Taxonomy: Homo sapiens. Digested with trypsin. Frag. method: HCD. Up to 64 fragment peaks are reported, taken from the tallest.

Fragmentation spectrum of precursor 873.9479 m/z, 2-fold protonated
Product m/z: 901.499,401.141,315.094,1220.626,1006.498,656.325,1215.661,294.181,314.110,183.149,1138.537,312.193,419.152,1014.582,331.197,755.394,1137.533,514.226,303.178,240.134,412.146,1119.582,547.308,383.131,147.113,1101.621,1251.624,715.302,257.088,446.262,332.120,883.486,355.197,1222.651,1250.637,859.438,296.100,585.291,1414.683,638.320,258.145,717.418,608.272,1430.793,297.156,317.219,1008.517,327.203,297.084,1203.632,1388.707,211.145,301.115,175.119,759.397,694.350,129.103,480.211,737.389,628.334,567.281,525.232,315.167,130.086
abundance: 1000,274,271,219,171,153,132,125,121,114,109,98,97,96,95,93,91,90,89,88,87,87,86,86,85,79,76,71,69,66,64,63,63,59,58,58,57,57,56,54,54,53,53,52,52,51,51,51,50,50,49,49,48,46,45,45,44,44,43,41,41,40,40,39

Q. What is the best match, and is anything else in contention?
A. [+43.0058]-GSSGSLNSIPSGLTEAVK [very high, 99%]

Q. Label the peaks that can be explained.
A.
y1-H2O	129.103
y1-NH3	130.086
y1	147.113
internal-IP-CO	183.149
internal-IP	211.145
internal-GSL-H2O	240.134
b3-H2O	257.088
internal-GSL	258.145
internal-SLN-H2O	297.156
b4-H2O	314.110
internal-SLN	315.167
y3	317.219
b4	332.120
internal-IPSG	355.197
b5-H2O	401.141
b5	419.152
y4	446.262
b6-H2O	514.226
y5	547.308
internal-PSGLTE	585.291
b8-H2O	715.302
y7	717.418
y9-H2O	883.486
y9	901.499
y10	1014.582
y11	1101.621
y12	1215.661

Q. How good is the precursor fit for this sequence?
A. The expected m/z is 873.9471, making the error +1.0 ppm.